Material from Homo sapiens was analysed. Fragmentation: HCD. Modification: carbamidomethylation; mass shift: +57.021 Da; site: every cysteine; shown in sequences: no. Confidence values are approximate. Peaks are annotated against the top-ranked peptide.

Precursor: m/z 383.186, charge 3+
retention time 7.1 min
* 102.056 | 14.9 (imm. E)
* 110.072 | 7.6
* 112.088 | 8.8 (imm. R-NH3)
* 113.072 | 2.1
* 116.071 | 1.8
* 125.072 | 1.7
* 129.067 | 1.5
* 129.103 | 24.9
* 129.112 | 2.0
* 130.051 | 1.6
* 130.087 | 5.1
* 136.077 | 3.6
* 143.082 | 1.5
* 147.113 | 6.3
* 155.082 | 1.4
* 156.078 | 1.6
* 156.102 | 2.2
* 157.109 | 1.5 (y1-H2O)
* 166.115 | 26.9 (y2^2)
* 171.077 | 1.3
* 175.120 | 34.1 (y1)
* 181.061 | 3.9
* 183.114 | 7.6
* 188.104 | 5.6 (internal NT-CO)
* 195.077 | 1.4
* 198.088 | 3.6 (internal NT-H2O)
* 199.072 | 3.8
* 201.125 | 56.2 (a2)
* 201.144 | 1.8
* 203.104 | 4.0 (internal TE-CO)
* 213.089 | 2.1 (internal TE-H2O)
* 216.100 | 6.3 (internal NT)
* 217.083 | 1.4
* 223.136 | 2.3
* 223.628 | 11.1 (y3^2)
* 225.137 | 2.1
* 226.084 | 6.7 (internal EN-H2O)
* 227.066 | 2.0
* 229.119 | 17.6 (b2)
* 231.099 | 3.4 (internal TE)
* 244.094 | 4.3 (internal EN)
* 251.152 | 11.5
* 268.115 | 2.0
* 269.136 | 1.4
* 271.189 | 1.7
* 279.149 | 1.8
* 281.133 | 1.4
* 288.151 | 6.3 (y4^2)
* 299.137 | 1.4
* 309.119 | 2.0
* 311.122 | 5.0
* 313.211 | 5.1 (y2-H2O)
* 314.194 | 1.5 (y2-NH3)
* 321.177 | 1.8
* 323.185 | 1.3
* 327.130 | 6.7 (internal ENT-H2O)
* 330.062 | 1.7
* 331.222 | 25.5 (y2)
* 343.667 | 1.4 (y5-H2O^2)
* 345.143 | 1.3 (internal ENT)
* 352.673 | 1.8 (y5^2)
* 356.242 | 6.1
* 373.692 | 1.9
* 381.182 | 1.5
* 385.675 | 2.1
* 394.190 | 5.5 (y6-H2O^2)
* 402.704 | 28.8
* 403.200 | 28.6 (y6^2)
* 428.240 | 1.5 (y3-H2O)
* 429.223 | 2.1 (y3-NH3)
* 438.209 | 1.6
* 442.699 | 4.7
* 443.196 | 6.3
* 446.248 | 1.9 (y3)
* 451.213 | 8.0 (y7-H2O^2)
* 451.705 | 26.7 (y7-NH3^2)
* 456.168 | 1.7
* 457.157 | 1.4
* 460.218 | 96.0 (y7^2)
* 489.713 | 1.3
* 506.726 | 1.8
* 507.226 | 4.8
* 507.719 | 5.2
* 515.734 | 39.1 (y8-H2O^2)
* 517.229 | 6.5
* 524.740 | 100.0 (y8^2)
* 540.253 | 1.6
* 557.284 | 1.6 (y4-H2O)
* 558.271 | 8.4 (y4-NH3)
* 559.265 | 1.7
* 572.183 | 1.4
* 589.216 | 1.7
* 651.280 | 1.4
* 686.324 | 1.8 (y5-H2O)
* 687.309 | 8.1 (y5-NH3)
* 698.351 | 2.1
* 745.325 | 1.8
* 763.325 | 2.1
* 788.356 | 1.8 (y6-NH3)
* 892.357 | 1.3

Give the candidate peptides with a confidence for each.
- VENTEEN(+0.98)RR 99%

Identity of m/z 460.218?
m/z 460.218, ion y7^2, the last 7 residues (NTEENRR), charge 2+.

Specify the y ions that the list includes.
y1, y2, y3, y4, y5, y6, y7 and y8.

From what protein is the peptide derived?
Fructose-bisphosphate aldolase C (ALDOC, P09972), residues 49 to 57 (shared; other genes: 1).